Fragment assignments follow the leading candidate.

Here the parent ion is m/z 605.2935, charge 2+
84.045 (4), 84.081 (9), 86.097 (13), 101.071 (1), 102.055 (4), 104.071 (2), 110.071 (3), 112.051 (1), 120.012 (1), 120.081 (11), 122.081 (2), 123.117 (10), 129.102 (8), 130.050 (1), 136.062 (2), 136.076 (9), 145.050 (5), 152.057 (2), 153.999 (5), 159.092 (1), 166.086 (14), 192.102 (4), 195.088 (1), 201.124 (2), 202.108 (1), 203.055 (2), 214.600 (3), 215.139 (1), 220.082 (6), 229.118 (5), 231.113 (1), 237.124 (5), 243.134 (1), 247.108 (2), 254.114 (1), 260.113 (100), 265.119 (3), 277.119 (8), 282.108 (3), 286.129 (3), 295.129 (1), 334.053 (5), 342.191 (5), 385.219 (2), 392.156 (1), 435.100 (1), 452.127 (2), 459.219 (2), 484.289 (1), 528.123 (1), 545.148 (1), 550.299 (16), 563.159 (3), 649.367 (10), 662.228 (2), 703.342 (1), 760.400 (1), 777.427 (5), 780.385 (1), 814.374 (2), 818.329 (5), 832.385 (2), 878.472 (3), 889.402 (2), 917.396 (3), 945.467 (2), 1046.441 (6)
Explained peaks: y1 at 166.086, y2 at 295.129, y6 at 703.342, y7 at 832.385, y8 at 945.467, b2 at 265.119, y2-18 at 277.119, y7-18 at 814.374, b2-18 at 247.108, a2 at 237.124, E-18 immonium at 84.045, L/I immonium at 86.097, E immonium at 102.055, H immonium at 110.071, F immonium at 120.081, Y immonium at 136.076
Interpretation: YTIELTHGEF
Est. probability: 0.99
PTMs: none | Molecular formula: C56H80N12O18 | Explained intensity: 24% | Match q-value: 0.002 | Protein: Phospholipase D1 (PLD1, Q13393) | Position in protein: 103-112 | Order not fixed by the main ion series: Y1-T2, L5-G8

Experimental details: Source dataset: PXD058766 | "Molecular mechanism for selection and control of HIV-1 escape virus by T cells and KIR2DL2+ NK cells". The study's record names Homo sapiens and Human immunodeficiency virus 1. Conditions of this sample: strain: CD4.221-C*12:02; material: B lymphoblastoid cells; treatment: HIV-1 NL4-3 PolV472A infection; genotype: virus Pol V472A mutant; time: 3 days post infection; extract: HLA class I peptides (W6/32 immunoprecipitation); fraction: odd fraction pool. The peptides were not produced by a protease digestion step. The data come from Q Exactive HF.